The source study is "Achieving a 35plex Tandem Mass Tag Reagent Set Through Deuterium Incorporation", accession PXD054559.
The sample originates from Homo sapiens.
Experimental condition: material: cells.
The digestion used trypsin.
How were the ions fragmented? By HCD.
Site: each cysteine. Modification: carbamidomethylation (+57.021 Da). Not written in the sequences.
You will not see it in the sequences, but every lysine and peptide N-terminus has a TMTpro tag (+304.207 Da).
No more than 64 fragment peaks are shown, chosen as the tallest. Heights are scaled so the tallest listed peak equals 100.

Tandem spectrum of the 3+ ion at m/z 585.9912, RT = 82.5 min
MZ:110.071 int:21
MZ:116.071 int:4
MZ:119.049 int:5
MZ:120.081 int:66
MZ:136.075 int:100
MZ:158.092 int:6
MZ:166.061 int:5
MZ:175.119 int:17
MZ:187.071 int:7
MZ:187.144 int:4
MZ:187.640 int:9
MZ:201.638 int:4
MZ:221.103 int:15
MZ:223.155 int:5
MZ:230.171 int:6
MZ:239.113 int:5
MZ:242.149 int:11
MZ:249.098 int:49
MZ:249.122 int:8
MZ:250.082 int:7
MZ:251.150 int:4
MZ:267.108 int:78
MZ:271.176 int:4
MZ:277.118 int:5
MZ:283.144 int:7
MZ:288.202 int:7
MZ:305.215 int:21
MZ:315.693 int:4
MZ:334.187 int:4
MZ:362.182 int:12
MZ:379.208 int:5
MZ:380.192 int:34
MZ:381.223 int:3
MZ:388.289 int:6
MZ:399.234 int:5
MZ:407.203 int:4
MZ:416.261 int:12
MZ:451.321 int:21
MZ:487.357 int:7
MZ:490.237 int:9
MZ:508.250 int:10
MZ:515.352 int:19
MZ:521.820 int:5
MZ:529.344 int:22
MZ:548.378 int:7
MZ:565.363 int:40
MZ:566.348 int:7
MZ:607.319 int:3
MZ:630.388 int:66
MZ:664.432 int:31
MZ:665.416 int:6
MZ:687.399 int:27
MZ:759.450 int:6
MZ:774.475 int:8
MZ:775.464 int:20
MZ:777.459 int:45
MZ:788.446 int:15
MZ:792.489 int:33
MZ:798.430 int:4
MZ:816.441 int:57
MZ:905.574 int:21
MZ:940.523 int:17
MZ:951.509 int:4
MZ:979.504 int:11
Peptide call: PLDGEYFTLQIR (firm)
PTMs: only the fixed ones | Molecular formula: C75[13C]7H127N17[15N]2O23 | Calculated monoisotopic mass: 1754.9528 Da | Precursor error: -0.6 ppm | Explained intensity: 46% | Backbone bonds with an ion: 8 of 11 | Observed mass: 1754.952 Da
Ion assignments:
120.081,immonium F
136.075,immonium Y
158.092,y1-17
175.119,y1
187.071,internal-GE
242.149,internal-LQ
249.122,internal-FT
271.176,y2-17
288.202,y2
305.215,whole tag
399.234,y3-17
416.261,y3
487.357,a2
515.352,b2
529.344,y4
687.399,b4
759.450,y6-18
777.459,y6
788.446,a5
798.430,b5-18
816.441,b5
940.523,y7
951.509,a6
979.504,b6